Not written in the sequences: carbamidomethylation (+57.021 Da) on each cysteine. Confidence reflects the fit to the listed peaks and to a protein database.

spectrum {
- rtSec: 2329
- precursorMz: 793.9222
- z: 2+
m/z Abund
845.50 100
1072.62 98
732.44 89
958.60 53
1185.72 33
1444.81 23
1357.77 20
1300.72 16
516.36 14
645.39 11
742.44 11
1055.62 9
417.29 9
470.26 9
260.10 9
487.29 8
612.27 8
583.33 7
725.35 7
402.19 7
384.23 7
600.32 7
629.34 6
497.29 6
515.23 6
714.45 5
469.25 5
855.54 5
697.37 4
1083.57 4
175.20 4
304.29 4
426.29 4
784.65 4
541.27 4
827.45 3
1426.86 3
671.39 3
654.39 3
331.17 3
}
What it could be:
* AASGDLNLISEVIER 0.99
Theoretical neutral mass: 1585.8312 Da
Error: -0.8 ppm
Share of listed intensity explained: 88%
Bond coverage: 13 of 14
Matched peaks:
845.50,y(7)+
1072.62,y(9)+
732.44,y(6)+
958.60,y(8)+
1185.72,y(10)+
1444.81,y(13)+
1357.77,y(12)+
1300.72,y(11)+
516.36,y(4)+
645.39,y(5)+
742.44,b(8)+
1055.62,y(9)-NH3+
417.29,y(3)+
487.29,a(6)+
612.27,b(7)-NH3+
725.35,b(8)-NH3+
402.19,b(5)+
384.23,b(5)-H2O+
629.34,b(7)+
497.29,b(6)-H2O+
515.23,b(6)+
855.54,b(9)+
175.20,y(1)+
304.29,y(2)+
1426.86,y(13)-H2O+

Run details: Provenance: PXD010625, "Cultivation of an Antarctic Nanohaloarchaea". Experimental condition: run type: fraction series; organism: Candidatus Nanohaloarchaeum antarcticus with Halorubrum lacusprofundi (enrichment co-culture); material: cells (whole cell protein extract); extract: SDS-PAGE gel slice, in-gel trypsin digest; fraction: gel slice below 52 kDa. The proteins were cleaved with trypsin. Acquisition instrument: Orbitrap Fusion Lumos. Fragment m/z values are accurate only to about 0.5.